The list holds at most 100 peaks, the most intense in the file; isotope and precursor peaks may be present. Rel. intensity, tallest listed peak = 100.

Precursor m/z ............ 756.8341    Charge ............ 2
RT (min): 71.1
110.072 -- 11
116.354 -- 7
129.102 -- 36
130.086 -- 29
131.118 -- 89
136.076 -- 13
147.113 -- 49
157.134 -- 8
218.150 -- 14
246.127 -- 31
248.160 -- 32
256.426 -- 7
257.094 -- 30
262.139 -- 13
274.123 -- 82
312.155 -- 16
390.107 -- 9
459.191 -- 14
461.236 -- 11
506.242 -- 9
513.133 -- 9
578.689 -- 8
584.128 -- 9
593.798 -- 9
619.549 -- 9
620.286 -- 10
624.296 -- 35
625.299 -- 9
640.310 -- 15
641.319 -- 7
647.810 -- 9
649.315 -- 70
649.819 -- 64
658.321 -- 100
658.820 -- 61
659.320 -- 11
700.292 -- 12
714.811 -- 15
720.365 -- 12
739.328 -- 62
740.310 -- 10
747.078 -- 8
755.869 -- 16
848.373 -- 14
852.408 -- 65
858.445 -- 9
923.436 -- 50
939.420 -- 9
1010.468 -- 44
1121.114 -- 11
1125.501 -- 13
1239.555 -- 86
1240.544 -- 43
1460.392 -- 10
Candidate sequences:
1. LC(+57.02)NDSALDYNEAK, 99%
Modifications: carbamidomethylation on C2
Calculated monoisotopic mass: 1511.6562 Da
Precursor error: -1.7 ppm
Bond coverage: 11 of 12
Neutral mass: 1511.654 Da
Stretches of unproven order: N10-E11
Peak assignments: y1-H2O = 129.102, y1-NH3 = 130.086, imm Y = 136.076, y1 = 147.113, y2 = 218.150, a2 = 246.127, b2 = 274.123, internal C(+57.02)ND = 390.107, y4 = 461.236, y11^2 = 620.286, y5 = 624.296, y5 isotope = 625.299, y12^2 = 700.292, y6 = 739.328, y7 = 852.408, y8 = 923.436, y9 = 1010.468, y10 = 1125.501, y11 = 1239.555

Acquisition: The sample was obtained from Homo sapiens. Recorded for this sample: material: colorectal tissue, microdissected cells (FFPE); clinical group: adenoma. Fragmentation technique: HCD.